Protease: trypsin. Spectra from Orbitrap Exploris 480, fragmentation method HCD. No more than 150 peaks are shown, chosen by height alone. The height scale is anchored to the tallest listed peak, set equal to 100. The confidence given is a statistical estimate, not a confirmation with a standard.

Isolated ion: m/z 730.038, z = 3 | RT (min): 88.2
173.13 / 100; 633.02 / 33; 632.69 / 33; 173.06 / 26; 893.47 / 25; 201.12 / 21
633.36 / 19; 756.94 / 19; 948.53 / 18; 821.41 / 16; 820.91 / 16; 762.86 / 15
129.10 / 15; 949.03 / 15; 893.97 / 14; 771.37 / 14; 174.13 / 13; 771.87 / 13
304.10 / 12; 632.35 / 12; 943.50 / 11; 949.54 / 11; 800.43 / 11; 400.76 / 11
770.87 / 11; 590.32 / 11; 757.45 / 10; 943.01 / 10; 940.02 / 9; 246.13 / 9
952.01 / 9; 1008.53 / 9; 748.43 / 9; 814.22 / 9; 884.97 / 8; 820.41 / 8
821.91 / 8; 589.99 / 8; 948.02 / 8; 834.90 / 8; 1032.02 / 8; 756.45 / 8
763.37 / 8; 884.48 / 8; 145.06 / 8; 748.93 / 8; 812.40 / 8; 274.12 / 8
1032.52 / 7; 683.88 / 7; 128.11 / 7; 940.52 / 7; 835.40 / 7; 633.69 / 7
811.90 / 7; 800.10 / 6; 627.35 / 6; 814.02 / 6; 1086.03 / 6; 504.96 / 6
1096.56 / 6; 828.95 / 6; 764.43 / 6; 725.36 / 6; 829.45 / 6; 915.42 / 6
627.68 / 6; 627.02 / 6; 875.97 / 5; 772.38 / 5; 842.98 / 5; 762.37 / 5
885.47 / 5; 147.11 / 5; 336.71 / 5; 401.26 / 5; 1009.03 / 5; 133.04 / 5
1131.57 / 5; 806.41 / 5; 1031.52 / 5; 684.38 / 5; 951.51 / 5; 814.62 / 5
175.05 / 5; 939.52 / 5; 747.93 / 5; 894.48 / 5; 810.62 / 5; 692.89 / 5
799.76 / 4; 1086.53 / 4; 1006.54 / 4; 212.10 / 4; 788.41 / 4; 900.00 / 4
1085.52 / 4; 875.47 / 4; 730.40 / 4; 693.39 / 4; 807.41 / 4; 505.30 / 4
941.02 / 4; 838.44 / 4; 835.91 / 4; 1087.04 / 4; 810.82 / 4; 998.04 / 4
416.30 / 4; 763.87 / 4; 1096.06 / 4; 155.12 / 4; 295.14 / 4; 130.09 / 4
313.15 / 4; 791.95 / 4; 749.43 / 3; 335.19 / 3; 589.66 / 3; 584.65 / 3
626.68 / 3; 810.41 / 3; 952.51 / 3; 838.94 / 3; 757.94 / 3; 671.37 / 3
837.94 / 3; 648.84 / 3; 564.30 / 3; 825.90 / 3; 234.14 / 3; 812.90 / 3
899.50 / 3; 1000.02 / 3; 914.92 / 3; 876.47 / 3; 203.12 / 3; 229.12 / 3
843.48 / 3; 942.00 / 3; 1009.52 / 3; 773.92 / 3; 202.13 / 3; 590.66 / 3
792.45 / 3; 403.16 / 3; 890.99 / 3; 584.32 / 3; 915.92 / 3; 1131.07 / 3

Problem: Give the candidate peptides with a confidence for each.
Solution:
1. [+43.0058]-EMVEELRPEIINQTQTSK: high

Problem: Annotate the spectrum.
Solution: y1-H2O = 129.10, y1-NH3 = 130.09, a1 = 145.06, y1 = 147.11, b1 = 173.06, y2 = 234.14, b2 = 304.10, y3 = 335.19, b3 = 403.16, y5 = 564.30, y13^2 = 764.43, y7 = 806.41, y7+i = 807.41, y14^2 = 828.95, y14^2+i = 829.45, y15-H2O^2 = 884.48, y15-H2O^2+i = 884.97, y15-H2O^2+2i = 885.47, y15^2 = 893.47, y15^2+i = 893.97, y15^2+2i = 894.48, y16^2 = 943.01, y16^2+i = 943.50, y17-NH3^2 = 1000.02, y17^2 = 1008.53, y17^2+i = 1009.03, y17^2+2i = 1009.52

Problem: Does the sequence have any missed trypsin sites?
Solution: Zero missed sites.

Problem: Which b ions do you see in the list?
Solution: b1, b2 and b3.

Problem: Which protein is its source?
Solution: Small ribosomal subunit protein RACK1 (LOC113499550, A0A7E5W5F8), residues 265 to 282.